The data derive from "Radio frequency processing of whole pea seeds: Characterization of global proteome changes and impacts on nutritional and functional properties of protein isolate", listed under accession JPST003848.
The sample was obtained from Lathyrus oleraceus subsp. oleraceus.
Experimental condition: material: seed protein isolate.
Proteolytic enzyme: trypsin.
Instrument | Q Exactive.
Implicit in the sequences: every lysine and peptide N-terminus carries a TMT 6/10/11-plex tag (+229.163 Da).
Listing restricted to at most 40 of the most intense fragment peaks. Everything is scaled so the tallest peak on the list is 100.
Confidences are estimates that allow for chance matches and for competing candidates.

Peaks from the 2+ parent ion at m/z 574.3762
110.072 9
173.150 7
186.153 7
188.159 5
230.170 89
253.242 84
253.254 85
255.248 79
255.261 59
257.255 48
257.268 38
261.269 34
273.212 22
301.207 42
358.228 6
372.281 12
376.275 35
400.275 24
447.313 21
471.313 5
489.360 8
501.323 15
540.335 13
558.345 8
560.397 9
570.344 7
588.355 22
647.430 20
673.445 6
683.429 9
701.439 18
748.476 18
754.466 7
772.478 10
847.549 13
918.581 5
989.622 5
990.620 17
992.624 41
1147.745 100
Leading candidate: AVTSLAK (0.99)
Calculated monoisotopic mass: 1146.7378 Da | Error: +0.0 ppm | Intensity explained: 47% | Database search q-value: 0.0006 | Protein match: Serine-threonine kinase receptor-associated protein (KIW84_060139, A0A9D5A3F5) | Position in protein: 212-218 | Organism: Pisum sativum
Assigned peaks: precursor 1147.745, whole tag 230.170, b1 301.207, y1 376.275, b2 400.275, a1 273.212, b4 588.355, y2 447.313, y4 647.430, y5 748.476, b5 701.439, b3 501.323, y6 847.549, a2 372.281, b6 772.478, b5-H2O 683.429, y3 560.397, b6-H2O 754.466, b4-H2O 570.344, a5 673.445